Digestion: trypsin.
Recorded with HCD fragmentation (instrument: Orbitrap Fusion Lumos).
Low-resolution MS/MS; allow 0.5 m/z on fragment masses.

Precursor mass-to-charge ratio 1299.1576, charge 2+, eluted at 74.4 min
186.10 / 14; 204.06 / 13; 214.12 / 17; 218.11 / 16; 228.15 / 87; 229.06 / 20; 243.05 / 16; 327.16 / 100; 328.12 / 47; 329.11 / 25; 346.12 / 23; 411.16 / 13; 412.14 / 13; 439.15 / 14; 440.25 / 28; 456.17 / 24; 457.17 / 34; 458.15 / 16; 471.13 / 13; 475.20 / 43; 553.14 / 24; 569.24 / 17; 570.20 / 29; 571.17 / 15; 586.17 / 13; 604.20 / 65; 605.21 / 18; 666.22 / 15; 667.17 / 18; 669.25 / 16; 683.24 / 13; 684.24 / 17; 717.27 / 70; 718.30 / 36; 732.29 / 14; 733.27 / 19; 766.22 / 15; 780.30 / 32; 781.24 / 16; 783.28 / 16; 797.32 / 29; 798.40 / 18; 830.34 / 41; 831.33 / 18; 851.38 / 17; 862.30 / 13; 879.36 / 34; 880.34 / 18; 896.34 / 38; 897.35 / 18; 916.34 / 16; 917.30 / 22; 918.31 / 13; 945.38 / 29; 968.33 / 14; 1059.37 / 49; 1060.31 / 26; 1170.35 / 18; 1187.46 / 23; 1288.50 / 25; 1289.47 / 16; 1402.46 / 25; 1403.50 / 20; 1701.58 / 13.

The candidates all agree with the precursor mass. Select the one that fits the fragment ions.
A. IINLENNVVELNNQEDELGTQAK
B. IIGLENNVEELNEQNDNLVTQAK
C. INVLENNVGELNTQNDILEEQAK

Chosen: C (INVLENNVGELNTQNDILEEQAK).

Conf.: near certain, 99%
Fragment assignments:
218.11	y2
346.12	y3
475.20	y4
604.20	y5
717.27	y6
830.34	y7
945.38	y8
1059.37	y9
1187.46	y10
1288.50	y11
1402.46	y12
851.38	y15++
228.15	b2
327.16	b3
440.25	b4
569.24	b5
683.24	b6
797.32	b7
896.34	b8
457.17	y4-H2O
586.17	y5-H2O
666.22	b6-NH3
780.30	b7-NH3
879.36	b8-NH3
412.14	a4
605.21	y5 M+1
718.30	y6 M+1
781.24	b7-NH3 M+1
798.40	b7 M+1
831.33	y7 M+1
880.34	b8-NH3 M+1
897.35	b8 M+1
1060.31	y9 M+1
1289.47	y11 M+1
1403.50	y12 M+1